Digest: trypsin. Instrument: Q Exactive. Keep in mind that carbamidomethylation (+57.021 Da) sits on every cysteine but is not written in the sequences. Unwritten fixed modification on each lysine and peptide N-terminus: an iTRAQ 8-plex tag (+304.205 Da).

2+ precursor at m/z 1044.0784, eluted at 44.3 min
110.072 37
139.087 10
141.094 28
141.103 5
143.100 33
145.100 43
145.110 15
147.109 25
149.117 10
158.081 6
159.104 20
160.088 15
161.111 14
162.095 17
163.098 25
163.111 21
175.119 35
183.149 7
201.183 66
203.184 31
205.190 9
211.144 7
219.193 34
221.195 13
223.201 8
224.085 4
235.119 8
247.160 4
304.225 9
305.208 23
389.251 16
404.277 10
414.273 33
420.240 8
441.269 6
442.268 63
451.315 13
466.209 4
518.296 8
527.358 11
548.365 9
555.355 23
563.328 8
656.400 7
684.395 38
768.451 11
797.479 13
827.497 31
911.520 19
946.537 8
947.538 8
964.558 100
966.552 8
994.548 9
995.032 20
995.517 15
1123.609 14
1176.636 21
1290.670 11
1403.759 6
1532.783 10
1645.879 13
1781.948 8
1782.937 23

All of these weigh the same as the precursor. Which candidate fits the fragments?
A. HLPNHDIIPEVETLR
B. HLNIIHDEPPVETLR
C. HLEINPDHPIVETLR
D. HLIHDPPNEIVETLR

It is C, HLEINPDHPIVETLR. The matched b and y ions number 7 for A, 7 for B, 16 for C and 7 for D.

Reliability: 0.99
Explained peaks: 110.072 -> immonium H, 175.119 -> y1, 183.149 -> internal-PI-CO, 211.144 -> internal-PI, 235.119 -> internal-HP, 389.251 -> y3, 414.273 -> a1, 442.268 -> b1, 518.296 -> y4, 527.358 -> a2, 555.355 -> b2, 656.400 -> a3, 684.395 -> b3, 797.479 -> b4, 827.497 -> y7, 911.520 -> b5, 946.537 -> y8-H2O, 947.538 -> y8-NH3, 964.558 -> y8, 1123.609 -> b7, 1176.636 -> y10, 1290.670 -> y11, 1403.759 -> y12, 1532.783 -> y13, 1645.879 -> y14, 1781.948 -> b13-H2O, 1782.937 -> b13-NH3